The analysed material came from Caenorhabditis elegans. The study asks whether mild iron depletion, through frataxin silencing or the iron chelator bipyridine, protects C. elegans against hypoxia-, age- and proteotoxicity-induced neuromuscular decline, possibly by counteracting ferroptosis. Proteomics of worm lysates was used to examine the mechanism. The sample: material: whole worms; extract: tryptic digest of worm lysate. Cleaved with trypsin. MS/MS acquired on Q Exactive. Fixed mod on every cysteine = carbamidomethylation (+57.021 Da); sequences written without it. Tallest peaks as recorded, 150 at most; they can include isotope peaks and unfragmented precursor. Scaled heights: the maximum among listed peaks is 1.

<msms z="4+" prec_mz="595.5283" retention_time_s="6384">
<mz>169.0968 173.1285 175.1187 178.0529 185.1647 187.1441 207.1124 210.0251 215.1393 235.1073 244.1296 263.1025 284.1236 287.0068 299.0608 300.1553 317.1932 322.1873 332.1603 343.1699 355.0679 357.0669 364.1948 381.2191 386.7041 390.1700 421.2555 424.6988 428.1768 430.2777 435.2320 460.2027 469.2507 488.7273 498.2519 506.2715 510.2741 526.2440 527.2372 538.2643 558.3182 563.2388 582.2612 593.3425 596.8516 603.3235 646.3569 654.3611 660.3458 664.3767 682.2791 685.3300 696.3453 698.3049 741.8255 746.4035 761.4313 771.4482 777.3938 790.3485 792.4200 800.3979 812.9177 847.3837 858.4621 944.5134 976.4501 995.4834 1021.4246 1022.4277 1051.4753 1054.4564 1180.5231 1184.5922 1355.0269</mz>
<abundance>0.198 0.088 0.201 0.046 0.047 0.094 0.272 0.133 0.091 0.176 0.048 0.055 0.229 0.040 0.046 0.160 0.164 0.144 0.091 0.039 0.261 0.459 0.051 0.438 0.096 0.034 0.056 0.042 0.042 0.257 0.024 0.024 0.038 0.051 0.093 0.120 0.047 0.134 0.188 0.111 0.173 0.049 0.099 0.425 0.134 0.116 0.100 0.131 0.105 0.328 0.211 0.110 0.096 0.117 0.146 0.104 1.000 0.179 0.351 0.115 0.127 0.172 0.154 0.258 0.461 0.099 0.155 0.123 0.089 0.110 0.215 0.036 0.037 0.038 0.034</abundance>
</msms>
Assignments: 175.1187 is y1; 322.1873 is y2; 421.2555 is y3; 558.3182 is y4; 847.3837 is y6; 332.1603 is y7³⁺; 1051.4753 is y8; 526.2440 is y8²⁺; 1180.5231 is y9; 698.3049 is y12²⁺; 741.8255 is y13²⁺; 790.3485 is y14²⁺; 527.2372 is y14³⁺; 800.3979 is b6; 976.4501 is y7-H2O; 488.7273 is y7-H2O²⁺; 538.2643 is int. KDFF
Candidate: VYKDFFPSGSAEGFCEHVFR, 0.99
Molecular formula: C110H151N27O31S
Calculated mass: 2378.0790 Da
Error: +2.1 ppm
Explained intensity: 21%
Bonds covered: 11 of 19
Protein match: Neuronal calcium sensor 2 (ncs-2, P36609)
Species: Caenorhabditis elegans
Observed mass: 2378.084 Da
Residues whose order the peaks leave open: V1-F6, G9-A11, C15-E16
Likely interfering peptide: LGEMPADSGYPAYLAAR [z=3] - 300.1553 is b3; 317.1932 is y3; 430.2777 is y4; 593.3425 is y5; 664.3767 is y6; 761.4313 is y7; 1021.4246 is b10